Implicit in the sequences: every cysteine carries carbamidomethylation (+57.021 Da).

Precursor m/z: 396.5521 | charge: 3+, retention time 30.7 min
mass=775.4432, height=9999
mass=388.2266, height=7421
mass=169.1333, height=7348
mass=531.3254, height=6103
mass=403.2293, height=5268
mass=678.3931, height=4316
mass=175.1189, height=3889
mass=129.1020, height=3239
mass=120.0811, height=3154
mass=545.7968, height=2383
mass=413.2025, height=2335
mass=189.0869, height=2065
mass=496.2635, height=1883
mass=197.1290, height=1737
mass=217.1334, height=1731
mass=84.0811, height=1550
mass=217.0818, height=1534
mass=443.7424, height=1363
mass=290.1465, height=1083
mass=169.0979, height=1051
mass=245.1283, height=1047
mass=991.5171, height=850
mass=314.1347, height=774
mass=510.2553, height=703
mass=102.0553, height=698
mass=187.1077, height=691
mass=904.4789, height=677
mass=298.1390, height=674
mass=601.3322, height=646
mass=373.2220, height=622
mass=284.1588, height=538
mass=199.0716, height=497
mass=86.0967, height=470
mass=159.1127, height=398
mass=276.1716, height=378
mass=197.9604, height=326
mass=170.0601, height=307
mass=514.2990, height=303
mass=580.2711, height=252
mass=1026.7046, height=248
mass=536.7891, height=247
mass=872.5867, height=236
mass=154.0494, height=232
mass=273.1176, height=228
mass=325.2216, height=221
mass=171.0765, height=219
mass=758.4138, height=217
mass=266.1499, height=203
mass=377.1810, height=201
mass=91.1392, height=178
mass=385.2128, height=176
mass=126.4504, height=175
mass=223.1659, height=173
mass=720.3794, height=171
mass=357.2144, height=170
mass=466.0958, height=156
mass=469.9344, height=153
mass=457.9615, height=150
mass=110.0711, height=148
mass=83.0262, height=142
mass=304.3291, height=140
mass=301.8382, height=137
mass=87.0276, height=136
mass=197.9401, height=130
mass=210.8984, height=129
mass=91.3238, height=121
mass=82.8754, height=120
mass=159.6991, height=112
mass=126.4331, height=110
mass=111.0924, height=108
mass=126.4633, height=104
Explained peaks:
  175.1189 y1
  290.1465 y2
  403.2293 y3
  531.3254 y4
  678.3931 y5
  775.4432 y6
  388.2266 y6^2+
  904.4789 y7
  991.5171 y8
  496.2635 y8^2+
  545.7968 y9^2+
  197.1290 b2
  284.1588 b3
  413.2025 b4
  510.2553 b5
  273.1176 y2-NH3
  514.2990 y4-NH3
  758.4138 y6-NH3
  443.7424 y7-H2O^2+
  536.7891 y9-H2O^2+
  266.1499 b3-H2O
  169.1333 a2
  159.1127 internal VS-CO
  169.0979 internal VS-H2O
  187.1077 internal VS
  189.0869 internal SE-CO
  199.0716 internal SE-H2O
  217.0818 internal SE
  217.1334 internal PF-CO
  245.1283 internal PF
  276.1716 internal FK
  314.1347 internal SEP
  357.2144 internal KLD
  373.2220 internal PFK
  601.3322 internal PFKLD
  84.0811 imm. K-NH3
  86.0967 imm. L/I
  102.0553 imm. E
  120.0811 imm. F
Peptide: PVSEPFKLDR
Confidence in the match: secure, 99%
Could also be: none found
Mods: none
Calculated monoisotopic mass: 1186.6346 Da
Error: -0.1 ppm
Intensity explained: 89%
Backbone bonds with an ion: 9 of 9
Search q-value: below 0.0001
Protein: Uncharacterized protein (SMACR_04992, A0A8S8ZZE8)
Residues: 64-73
Protein's organism: Sordaria macrospora
Neutral mass: 1186.634 Da
Cleavage: one end was not made by the enzyme
Order not shown by the fragments: none

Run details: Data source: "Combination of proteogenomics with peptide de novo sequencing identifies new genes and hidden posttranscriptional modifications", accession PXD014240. Taxon: Sordaria macrospora. The sample: strain: R19027 (wild type); genotype: wild type; genome: PRJNA391581; material: mycelium; time: 7 days; medium: BMM liquid medium; method: trypsin digestion, pH 8. The proteins underwent trypsin digestion.